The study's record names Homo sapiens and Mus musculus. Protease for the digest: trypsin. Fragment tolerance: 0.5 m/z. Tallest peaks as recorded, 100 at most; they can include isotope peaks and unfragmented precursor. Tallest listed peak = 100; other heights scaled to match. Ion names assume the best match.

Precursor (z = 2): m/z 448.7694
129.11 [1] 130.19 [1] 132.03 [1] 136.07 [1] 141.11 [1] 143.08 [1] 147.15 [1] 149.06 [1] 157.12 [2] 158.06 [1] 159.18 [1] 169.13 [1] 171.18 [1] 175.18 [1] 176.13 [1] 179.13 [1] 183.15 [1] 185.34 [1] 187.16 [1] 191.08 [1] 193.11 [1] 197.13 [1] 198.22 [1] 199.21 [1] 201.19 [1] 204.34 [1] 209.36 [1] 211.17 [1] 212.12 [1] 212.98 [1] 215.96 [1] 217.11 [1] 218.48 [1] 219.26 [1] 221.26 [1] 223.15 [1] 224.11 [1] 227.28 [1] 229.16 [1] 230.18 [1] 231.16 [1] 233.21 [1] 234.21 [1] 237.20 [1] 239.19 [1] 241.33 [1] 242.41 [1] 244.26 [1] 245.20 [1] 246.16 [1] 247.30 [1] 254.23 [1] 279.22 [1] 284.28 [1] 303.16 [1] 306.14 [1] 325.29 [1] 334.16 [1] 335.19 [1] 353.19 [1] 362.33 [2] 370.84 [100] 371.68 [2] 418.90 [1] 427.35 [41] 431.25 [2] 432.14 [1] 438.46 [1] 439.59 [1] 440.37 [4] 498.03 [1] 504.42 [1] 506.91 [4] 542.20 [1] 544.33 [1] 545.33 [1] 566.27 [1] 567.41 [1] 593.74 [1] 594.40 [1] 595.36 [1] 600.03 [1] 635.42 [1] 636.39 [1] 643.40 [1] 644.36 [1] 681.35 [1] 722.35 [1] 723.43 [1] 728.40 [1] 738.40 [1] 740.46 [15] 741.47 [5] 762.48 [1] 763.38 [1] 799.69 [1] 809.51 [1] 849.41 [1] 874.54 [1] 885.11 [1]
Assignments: y6 (740.46); y6++ (370.84); y6 iso1 (741.47)
Peptide call: (carb)-LPVQLQR
Estimated confidence: strong, 90%
Mods: carbamylation on the N-terminus
Mass error: +0.3 ppm
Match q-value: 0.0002
Neutral mass: 895.524 Da
Stretches of unproven order: P2-R7